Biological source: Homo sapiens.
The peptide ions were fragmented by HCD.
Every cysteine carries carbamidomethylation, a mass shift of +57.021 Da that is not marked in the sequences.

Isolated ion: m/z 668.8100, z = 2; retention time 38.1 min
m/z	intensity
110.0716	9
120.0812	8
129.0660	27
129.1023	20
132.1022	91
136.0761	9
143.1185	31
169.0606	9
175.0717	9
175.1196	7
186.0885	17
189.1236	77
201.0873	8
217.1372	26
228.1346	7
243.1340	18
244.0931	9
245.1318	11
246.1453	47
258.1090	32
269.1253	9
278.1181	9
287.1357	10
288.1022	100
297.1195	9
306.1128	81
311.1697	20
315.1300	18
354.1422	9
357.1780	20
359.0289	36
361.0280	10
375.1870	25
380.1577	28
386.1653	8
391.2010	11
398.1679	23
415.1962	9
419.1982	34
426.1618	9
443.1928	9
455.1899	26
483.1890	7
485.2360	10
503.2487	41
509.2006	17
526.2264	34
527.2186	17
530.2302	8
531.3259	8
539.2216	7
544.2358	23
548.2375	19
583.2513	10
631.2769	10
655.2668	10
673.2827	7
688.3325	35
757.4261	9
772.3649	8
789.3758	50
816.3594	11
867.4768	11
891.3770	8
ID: SSMIETGQGAEGGL [secure]
PTMs: none
Calculated monoisotopic mass: 1335.5976 Da
Precursor error: +5.8 ppm
Matched intensity: 67%
Bonds covered: 11 of 13
Species: Homo sapiens
Measured neutral mass: 1335.605 Da
Annotated peaks: 129.0660 internal-GA | 132.1022 y1 | 175.0717 b2 | 186.0885 internal-GQ | 189.1236 y2 | 201.0873 internal-AE | 217.1372 internal-MI-CO | 228.1346 y3-H2O | 243.1340 internal-IE | 244.0931 internal-EGG | 245.1318 internal-MI | 246.1453 y3 | 258.1090 internal-GAE | 269.1253 internal-TGQ-H2O | 278.1181 a3 | 287.1357 internal-TGQ | 288.1022 b3-H2O | 306.1128 b3 | 315.1300 internal-GAEG | 357.1780 y4-H2O | 375.1870 y4 | 386.1653 internal-QGAE | 391.2010 a4 | 419.1982 b4 | 485.2360 y6-H2O | 503.2487 y6 | 530.2302 b5-H2O | 548.2375 b5 | 631.2769 b6-H2O | 688.3325 y8 | 789.3758 y9 | 816.3594 b8-H2O | 891.3770 b9